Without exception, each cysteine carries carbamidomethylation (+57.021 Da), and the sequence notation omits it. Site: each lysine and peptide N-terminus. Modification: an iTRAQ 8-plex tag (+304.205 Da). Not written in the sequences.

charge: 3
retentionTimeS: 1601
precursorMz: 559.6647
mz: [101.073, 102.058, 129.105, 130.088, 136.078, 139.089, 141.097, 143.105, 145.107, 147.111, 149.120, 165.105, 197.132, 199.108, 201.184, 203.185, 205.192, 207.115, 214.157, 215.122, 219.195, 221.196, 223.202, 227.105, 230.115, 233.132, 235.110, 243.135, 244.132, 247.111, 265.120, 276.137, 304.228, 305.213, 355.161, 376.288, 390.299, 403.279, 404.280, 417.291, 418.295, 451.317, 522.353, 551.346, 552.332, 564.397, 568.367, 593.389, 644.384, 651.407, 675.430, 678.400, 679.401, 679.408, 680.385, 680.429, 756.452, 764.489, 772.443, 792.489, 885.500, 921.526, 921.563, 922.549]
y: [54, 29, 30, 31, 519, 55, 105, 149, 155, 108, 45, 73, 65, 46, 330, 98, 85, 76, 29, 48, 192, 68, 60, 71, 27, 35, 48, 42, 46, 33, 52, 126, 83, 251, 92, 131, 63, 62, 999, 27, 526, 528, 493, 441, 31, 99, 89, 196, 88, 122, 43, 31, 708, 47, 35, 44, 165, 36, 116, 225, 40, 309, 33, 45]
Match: VFQIEYAAK [99%]
Modified residues: only the fixed ones; Formula: C65[13C]14H125N17[15N]2O20; Intensity explained: 49%; Measured neutral mass: 1675.972 Da; Order not shown by the fragments: none
Identified fragments: 136.078: immonium Y | 243.135: internal IE | 305.213: whole tag | 376.288: a1 | 404.280: b1 | 451.317: y1 | 522.353: y2 | 551.346: b2 | 593.389: y3 | 651.407: a3 | 679.408: b3 | 756.452: y4 | 792.489: b4 | 885.500: y5 | 921.526: b5

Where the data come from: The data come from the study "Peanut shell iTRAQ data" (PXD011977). organism=Arachis hypogaea. Enzyme used for proteolysis: trypsin. Recorded on TripleTOF 5600.